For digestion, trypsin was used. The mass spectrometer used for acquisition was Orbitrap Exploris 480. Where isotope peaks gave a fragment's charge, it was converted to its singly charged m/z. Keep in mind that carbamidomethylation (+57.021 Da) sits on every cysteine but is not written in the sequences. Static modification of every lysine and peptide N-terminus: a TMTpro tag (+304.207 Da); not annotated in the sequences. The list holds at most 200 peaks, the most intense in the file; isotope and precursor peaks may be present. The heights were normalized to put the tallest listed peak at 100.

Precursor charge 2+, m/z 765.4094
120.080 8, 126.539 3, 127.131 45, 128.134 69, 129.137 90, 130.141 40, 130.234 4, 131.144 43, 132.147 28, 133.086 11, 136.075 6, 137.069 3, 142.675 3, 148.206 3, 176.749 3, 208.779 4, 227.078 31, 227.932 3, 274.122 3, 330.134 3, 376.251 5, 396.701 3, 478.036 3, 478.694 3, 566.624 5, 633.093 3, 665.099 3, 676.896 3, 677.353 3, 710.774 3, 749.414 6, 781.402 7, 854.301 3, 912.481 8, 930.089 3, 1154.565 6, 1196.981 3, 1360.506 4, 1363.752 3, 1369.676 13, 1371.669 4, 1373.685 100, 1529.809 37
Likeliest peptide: ALMEYLLCGR [probable]
Modifications: only the fixed ones
Elemental formula: C61[13C]7H113N15[15N]2O18S2
Theoretical neutral mass: 1528.8066 Da
Explained intensity: 61%
Cleavages seen: 3 of 9
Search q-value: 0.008
Observed mass: 1528.804 Da
Order not shown by the fragments: L2-E4, L6-R10
What each peak is:
  127.131 reporter
  128.134 reporter
  129.137 reporter
  130.141 reporter
  131.144 reporter
  132.147 reporter
  136.075 imm. Y
  376.251 b1
  749.414 b4
  781.402 y6
  912.481 b5
  1154.565 y9
  1529.809 parent